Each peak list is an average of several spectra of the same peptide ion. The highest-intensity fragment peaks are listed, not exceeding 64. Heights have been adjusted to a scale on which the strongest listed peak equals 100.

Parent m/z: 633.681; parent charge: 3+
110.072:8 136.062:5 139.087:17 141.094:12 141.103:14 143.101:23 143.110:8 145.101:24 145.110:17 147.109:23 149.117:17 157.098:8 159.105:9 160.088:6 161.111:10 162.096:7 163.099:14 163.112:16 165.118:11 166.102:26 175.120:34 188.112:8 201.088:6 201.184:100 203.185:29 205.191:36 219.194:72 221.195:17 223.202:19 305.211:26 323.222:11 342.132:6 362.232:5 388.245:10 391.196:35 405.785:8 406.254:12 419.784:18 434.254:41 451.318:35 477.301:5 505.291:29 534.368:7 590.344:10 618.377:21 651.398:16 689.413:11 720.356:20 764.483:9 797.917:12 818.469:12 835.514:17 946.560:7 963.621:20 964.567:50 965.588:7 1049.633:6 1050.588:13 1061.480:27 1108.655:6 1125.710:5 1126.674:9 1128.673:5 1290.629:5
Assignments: 175.120 [y1 +R] | 391.196 [y3 +SE] | 720.356 [y6 +LTD] | 1061.480 [y9 +PED] | 419.784 [b2^2+ +(itraq8)-TK(itraq8)] | 590.344 [b5^2+ +PED] | 305.211 [tag ion]
Ranking:
* (itraq8)-TK(itraq8)PEDLTDSER | high, 90%
Mods: an iTRAQ 8-plex tag on the N-terminus and an iTRAQ 8-plex tag on K2
Backbone bonds with an ion: 4 of 10
Protein: S-adenosylmethionine decarboxylase proenzyme (speD, P0A7F6)
Protein positions: 231-241
Residues the ladder does not order: T1-K2, P3-D5, L6-D8, S9-E10

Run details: Organism of origin: Escherichia coli. Fragmentation type: HCD.